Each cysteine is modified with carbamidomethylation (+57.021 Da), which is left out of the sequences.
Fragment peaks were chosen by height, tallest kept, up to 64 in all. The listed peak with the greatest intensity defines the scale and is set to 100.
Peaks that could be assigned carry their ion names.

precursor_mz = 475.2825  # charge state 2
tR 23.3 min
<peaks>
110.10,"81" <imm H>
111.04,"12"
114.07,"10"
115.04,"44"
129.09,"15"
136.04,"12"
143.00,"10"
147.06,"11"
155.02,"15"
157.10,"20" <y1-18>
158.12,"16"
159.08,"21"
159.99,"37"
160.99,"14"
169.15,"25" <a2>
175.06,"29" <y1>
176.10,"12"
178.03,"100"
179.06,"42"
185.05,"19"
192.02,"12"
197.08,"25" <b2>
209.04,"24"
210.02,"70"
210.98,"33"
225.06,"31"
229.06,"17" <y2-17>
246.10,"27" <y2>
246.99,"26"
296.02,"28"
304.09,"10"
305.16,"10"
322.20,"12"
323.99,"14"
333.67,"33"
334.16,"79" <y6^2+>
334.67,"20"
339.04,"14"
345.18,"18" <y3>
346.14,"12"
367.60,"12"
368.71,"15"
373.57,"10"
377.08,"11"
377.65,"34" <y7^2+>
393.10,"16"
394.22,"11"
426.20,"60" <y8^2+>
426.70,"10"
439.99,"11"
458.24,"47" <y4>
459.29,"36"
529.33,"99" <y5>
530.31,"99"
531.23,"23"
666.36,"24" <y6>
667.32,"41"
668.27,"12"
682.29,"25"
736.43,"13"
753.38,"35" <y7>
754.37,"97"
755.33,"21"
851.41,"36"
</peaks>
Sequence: VPSHAIVAR, confident, 99%
Elemental formula: C42H72N14O11
Explained intensity: 33%
Observed mass: 948.550 Da
Stretches of unproven order: none

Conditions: Protein digestion was performed with trypsin. Fragmentation | HCD. Fragment tolerance: 0.5 m/z.